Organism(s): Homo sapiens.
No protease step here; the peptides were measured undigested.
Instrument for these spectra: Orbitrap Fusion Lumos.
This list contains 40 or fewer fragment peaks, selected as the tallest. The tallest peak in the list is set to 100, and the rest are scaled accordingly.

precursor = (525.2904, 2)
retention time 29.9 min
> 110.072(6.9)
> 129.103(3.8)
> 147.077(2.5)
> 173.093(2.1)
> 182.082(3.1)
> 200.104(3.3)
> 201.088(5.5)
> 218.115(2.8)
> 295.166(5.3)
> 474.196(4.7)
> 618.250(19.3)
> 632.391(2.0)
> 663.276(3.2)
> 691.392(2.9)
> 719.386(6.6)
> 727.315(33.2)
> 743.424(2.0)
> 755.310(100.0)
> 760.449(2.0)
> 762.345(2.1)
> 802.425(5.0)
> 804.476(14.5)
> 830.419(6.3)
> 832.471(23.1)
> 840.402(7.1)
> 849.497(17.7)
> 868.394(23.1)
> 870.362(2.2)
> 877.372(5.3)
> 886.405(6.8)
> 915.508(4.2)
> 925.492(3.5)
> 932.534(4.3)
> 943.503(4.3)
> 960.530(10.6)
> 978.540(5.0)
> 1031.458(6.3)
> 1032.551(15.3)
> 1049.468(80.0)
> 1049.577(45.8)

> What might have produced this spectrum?
AEKRAYLQA, 99%

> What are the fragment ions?
y_2 at 218.115, y_7 at 849.497, y_8 at 978.540, b_2 at 201.088, b_6 at 719.386, b_7 at 832.471, b_8 at 960.530, y_2-18 at 200.104, b_8-17 at 943.503, a_2 at 173.093, a_6 at 691.392, a_7 at 804.476, a_8 at 932.534, parent at 1049.577
Probably co-isolated: SSDVSHQEY, 2+, precursor 526.22. Ions: y_1 at 182.082, y_5 at 663.276, y_6 at 762.345, b_8 at 870.362, y_7 at 877.372